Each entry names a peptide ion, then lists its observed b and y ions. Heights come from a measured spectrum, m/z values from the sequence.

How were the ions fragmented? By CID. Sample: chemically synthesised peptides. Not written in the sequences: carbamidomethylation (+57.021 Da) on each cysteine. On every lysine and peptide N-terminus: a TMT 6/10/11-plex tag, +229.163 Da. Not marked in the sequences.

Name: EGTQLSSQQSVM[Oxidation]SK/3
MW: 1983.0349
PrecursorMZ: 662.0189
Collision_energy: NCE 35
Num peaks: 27
305.675 9 y3++
355.209 7 y4++
359.213 4 b1+
376.276 37 y1+
398.725 8 y5++
416.234 2 b2+
462.755 12 y6++
463.308 54 y2+
517.282 13 b3+
570.300 9 y8++
610.343 100 y3+
613.816 11 y9++
645.341 38 b4+
670.358 7 y10++
709.412 25 y4+
734.387 2 y11++
758.425 28 b5+
784.911 1 y12++
796.444 37 y5+
813.422 1 y13++
845.457 19 b6+
924.502 7 y6+
932.489 10 b7+
1060.547 12 b8+
1188.606 9 b9+
1275.638 4 b10+
1374.706 4 b11+

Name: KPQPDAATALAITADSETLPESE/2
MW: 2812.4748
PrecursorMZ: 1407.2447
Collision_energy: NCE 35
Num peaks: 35
461.188 20 y4+
574.272 5 y5+
587.428 61 b1+
761.953 90 b11++
804.362 5 y7+
812.539 22 b3+
818.495 56 b12++
869.019 17 b13++
891.394 2 y8+
904.538 2 b14++
962.051 100 b15++
1005.567 15 b16++
1006.421 12 y9+
1024.619 80 b5+
1070.089 78 b17++
1095.656 15 b6+
1120.612 100 b18++
1166.693 24 b7+
1177.154 71 b19++
1178.506 5 y11+
1225.681 2 b20++
1267.741 12 b8+
1290.202 22 b21++
1291.590 2 y12+
1333.718 10 b22++
1338.778 32 b9+
1362.627 5 y13+
1451.862 56 b10+
1522.899 61 b11+
1635.983 95 b12+
1718.833 7 y17+
1737.031 17 b13+
1789.870 7 y18+
1808.068 17 b14+
1923.095 29 b15+

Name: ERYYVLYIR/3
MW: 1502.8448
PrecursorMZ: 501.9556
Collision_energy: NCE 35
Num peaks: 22
175.119 12 y1+
226.137 3 y3++
258.161 14 b2++
282.679 1 y4++
288.203 3 y2+
339.692 3 b3++
359.213 6 b1+
421.224 8 b4++
451.266 20 y3+
470.758 14 b5++
527.300 41 b6++
564.350 34 y4+
573.327 15 y8++
608.832 100 b7++
663.419 17 y5+
665.374 31 b8++
826.482 6 y6+
841.441 1 b4+
940.509 2 b5+
989.545 6 y7+
1053.593 5 b6+
1216.656 4 b7+

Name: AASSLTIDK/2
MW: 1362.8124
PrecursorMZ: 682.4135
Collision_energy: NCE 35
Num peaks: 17
301.207 15 b1+
372.244 10 b2+
376.276 100 y1+
459.276 13 b3+
491.303 19 y2+
532.313 8 y8++
546.308 17 b4+
604.387 20 y3+
659.393 29 b5+
705.434 20 y4+
760.440 18 b6+
818.518 15 y5+
873.524 16 b7+
905.551 13 y6+
988.551 88 b8+
992.583 20 y7+
1063.620 23 y8+

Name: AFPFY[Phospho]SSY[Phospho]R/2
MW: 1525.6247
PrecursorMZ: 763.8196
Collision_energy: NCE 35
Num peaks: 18
301.207 41 b1+
418.149 5 y2+
448.276 73 b2+
491.659 2 y6++
505.181 6 y3+
540.185 3 y7++
545.328 3 b3+
592.213 17 y4+
613.720 5 y8++
692.397 17 b4+
835.242 8 y5+
935.427 16 b5+
982.311 13 y6+
1022.459 6 b6+
1079.364 100 y7+
1109.491 3 b7+
1226.432 30 y8+
1352.520 7 b8+

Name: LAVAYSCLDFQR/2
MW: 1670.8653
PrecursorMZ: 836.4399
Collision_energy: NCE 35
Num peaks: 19
303.178 1 y2+
343.254 39 b1+
414.291 61 b2+
450.246 83 y3+
513.360 60 b3+
565.273 7 y4+
584.397 57 b4+
678.357 5 y5+
747.460 42 b5+
925.420 37 y7+
994.523 11 b7+
1088.483 50 y8+
1107.607 11 b8+
1159.520 78 y9+
1222.634 100 b9+
1258.589 42 y10+
1329.626 59 y11+
1369.702 7 b10+
1497.761 9 b11+

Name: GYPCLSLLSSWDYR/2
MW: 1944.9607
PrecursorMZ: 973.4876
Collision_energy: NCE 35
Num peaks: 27
287.192 10 b1+
338.182 100 y2+
450.255 48 b2+
453.209 3 y3+
463.722 2 y7++
547.308 2 b3+
639.289 4 y4+
707.338 16 b4+
726.321 10 y5+
813.353 24 y6+
820.422 20 b5+
830.395 3 y13++
907.455 26 b6+
926.437 18 y7+
1020.539 27 b7+
1039.521 12 y8+
1126.553 28 y9+
1133.623 39 b8+
1220.655 15 b9+
1239.637 8 y10+
1307.687 8 b10+
1399.667 5 y11+
1493.766 2 b11+
1496.720 80 y12+
1608.793 98 b12+
1659.784 4 y13+
1771.856 7 b13+

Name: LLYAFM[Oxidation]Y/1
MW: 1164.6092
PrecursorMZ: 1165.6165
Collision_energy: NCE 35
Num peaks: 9
343.254 7 b1+
456.338 29 b2+
476.185 1 y3+
619.402 53 b3+
690.439 73 b4+
710.285 2 y5+
823.370 5 y6+
837.507 100 b5+
984.543 52 b6+

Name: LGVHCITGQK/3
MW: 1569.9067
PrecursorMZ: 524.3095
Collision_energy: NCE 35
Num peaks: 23
252.671 1 y2++
318.705 16 b4++
331.705 2 y4++
376.276 22 y1+
388.247 1 y5++
398.720 100 b5++
400.276 6 b2+
455.263 56 b6++
468.263 14 y6++
499.344 13 b3+
504.334 16 y2+
505.786 48 b7++
534.297 10 b8++
536.792 3 y7++
561.356 55 y3+
598.326 18 b9++
614.837 1 y9++
636.403 26 b4+
662.403 90 y4+
775.488 17 y5+
796.434 3 b5+
909.518 1 b6+
935.518 3 y6+